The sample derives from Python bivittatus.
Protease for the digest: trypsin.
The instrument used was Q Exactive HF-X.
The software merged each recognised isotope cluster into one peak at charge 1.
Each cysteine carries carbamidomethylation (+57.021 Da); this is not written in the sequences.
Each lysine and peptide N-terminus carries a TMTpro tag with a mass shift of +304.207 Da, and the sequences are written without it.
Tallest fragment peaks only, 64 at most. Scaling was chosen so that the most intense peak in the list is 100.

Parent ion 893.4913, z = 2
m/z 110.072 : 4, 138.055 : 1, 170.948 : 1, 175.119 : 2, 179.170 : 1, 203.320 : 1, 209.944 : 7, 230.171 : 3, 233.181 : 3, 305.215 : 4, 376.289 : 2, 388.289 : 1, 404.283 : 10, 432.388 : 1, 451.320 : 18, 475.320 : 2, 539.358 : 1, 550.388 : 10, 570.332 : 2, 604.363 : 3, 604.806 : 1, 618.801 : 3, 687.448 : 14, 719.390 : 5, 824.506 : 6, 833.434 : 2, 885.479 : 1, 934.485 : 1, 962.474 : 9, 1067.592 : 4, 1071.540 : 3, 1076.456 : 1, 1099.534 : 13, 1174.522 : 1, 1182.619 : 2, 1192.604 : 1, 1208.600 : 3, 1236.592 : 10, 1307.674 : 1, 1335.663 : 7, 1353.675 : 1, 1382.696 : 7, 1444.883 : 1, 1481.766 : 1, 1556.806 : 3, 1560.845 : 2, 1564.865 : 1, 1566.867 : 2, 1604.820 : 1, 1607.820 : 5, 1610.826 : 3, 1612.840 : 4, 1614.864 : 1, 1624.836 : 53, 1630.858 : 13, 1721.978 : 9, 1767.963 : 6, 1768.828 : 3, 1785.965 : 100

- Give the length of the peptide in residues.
  Its length is 10 residues.

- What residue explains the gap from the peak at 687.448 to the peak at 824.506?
  The gap is 137.058, which matches histidine (H), residue mass 137.059.

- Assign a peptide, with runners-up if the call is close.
  1) VAEDNEHHVK (confidence 99%)

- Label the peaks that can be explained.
  - 110.07: H immonium
- 305.22: tag ion
- 376.29: a1
- 404.28: b1
- 451.32: y1
- 475.32: b2
- 550.39: y2
- 604.36: b3
- 618.80: b8(2+)
- 687.45: y3
- 719.39: b4
- 824.51: y4
- 833.43: b5
- 934.49: a6
- 962.47: b6
- 1067.59: y6
- 1071.54: a7
- 1099.53: b7
- 1182.62: y7
- 1208.60: a8
- 1236.59: b8
- 1307.67: a9
- 1335.66: b9
- 1382.70: y9
- 1785.97: precursor

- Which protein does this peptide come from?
  Golgi apparatus protein 1 (GLG1, A0A9F5MWM7), residues 55 to 64.